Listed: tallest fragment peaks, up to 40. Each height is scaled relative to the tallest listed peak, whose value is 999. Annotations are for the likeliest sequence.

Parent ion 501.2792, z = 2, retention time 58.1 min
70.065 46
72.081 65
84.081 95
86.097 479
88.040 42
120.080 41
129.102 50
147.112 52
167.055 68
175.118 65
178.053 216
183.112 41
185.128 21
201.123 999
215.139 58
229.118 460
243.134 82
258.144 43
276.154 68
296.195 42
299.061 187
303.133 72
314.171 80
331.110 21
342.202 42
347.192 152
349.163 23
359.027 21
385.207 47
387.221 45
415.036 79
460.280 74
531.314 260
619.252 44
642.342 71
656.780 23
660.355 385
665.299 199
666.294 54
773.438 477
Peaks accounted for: 147.112 is y(1); 276.154 is y(2); 347.192 is y(3); 460.280 is y(4); 531.314 is y(5); 660.355 is y(6); 773.438 is y(7); 387.221 is y(7)++; 229.118 is b(2); 342.202 is b(3); 129.102 is y(1)-H2O; 258.144 is y(2)-H2O; 642.342 is y(6)-H2O; 88.040 is a(1); 201.123 is a(2); 185.128 is int(AI); 215.139 is int(LE-CO); 243.134 is int(LE); 314.171 is int(LEA); 385.207 is int(EAIA); 84.081 is Imm-K-NH3; 86.097 is Imm-L/I
Possible identities:
1) DLLEAIAEK (confidence 99%)
PTMs: none
Molecular formula: C44H76N10O16
Precursor mass error: -0.2 ppm
Intensity explained: 76%
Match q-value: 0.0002
From protein: ATP-dependent zinc metalloprotease FtsH 4 (ftsH4, P73437)
Taxon: Synechocystis sp.
Neutral mass: 1000.544 Da

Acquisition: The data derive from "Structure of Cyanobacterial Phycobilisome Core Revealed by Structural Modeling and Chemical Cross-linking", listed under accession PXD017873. In terms of species, the sample is from Synechocystis sp. PCC 6803 substr. GT-S. The study aims to model the structure of the cyanobacterial phycobilisome core and its coupling to the photosystems. Isolated phycobilisome core preparations were cross-linked with an isotope-coded cross-linker, and the cross-links were identified by mass spectrometry. The cross-link restraints were combined with homology modeling. Conditions of this sample: treatment: BS3 chemical cross-linking. Digest: trypsin. Measured on Q Exactive HF.